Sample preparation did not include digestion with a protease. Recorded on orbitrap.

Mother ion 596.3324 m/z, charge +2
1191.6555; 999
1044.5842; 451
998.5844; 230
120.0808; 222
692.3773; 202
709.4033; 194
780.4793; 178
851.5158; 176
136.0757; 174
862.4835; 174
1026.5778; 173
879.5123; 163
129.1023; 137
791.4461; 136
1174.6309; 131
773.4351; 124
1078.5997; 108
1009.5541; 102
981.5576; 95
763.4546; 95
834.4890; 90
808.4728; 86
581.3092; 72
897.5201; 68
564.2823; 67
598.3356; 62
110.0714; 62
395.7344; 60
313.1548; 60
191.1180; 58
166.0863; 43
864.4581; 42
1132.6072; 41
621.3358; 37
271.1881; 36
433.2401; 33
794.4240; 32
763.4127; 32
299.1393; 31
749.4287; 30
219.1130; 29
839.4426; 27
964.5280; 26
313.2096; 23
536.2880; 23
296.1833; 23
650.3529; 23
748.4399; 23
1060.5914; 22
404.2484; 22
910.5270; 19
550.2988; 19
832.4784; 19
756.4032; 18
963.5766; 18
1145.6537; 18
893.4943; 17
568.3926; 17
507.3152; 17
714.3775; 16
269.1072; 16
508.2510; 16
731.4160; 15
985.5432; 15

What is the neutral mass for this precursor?
1190.650 Da, i.e. (m/z − 1.00728) × 2.

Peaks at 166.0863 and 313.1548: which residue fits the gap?
With a residue mass of 147.0684, phenylalanine (F) matches the gap of 147.0685.

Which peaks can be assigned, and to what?
166.0863 -> y(1), 313.1548 -> y(2), 313.2096 -> b(2), 581.3092 -> b(4), 709.4033 -> b(5), 808.4728 -> b(6), 879.5123 -> b(7), 1026.5778 -> b(8), 296.1833 -> b(2)-NH3, 433.2401 -> b(3)-NH3, 564.2823 -> b(4)-NH3, 692.3773 -> b(5)-NH3, 791.4461 -> b(6)-NH3, 395.7344 -> b(6)-H2O 2+, 862.4835 -> b(7)-NH3, 1009.5541 -> b(8)-NH3, 780.4793 -> a(6), 851.5158 -> a(7), 998.5844 -> a(8), 1191.6555 -> p, 110.0714 -> imm. H, 120.0808 -> imm. F

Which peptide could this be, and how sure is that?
{"RRHMKVAFF": 0.99}

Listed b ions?
b2, b4, b5, b6, b7 and b8.

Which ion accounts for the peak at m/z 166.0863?
m/z 166.0863 represents y(1), namely the last residue (F), charge 1+.